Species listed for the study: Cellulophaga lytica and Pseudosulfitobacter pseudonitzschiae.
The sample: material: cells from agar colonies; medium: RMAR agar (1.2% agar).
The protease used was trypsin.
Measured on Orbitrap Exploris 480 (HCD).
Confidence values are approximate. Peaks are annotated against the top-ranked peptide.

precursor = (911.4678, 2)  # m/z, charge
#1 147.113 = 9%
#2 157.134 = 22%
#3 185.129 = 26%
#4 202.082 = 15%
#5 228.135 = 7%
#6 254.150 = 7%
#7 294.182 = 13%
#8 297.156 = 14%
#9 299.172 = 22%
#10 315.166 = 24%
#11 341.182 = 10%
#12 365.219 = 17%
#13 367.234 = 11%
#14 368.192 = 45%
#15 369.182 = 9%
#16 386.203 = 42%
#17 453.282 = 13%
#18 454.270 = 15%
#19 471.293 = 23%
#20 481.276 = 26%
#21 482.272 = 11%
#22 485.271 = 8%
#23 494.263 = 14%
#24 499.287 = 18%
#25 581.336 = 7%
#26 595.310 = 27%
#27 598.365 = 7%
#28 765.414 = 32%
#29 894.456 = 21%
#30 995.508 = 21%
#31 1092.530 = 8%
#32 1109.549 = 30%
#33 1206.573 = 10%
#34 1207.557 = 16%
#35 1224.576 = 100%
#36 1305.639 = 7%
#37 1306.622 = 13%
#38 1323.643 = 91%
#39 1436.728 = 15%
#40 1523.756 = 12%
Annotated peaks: 147.113 is y1 +K, 294.182 is y2 +F, 365.219 is y3 +A, 494.263 is y4 +E, 595.310 is y5 +T, 765.414 is y7 +GL, 894.456 is y8 +E, 995.508 is y9 +T, 1109.549 is y10 +N, 1224.576 is y11 +D, 1323.643 is y12 +V, 1436.728 is y13 +L, 1523.756 is y14 +S, 185.129 is b2 +AL, 299.172 is b3 +N, 386.203 is b4 +S, 499.287 is b5 +L, 1092.530 is y10-NH3, 1206.573 is y11-H2O, 1207.557 is y11-NH3, 1305.639 is y12-H2O, 1306.622 is y12-NH3, 368.192 is b4-H2O, 369.182 is b4-NH3, 481.276 is b5-H2O, 581.336 is b6-NH3, 157.134 is a2, 471.293 is a5, 202.082 is int NS, 228.135 is int LN, 297.156 is int LNS-H2O, 315.166 is int LNS
Potential peptides:
* ALNSLVDNTEGLTEAFK - 99%
Mods: none
Calculated mass: 1820.9156 Da
Bonds covered: 14 of 16
Observed mass: 1820.921 Da
Order not fixed by the main ion series: A1-L2, G11-L12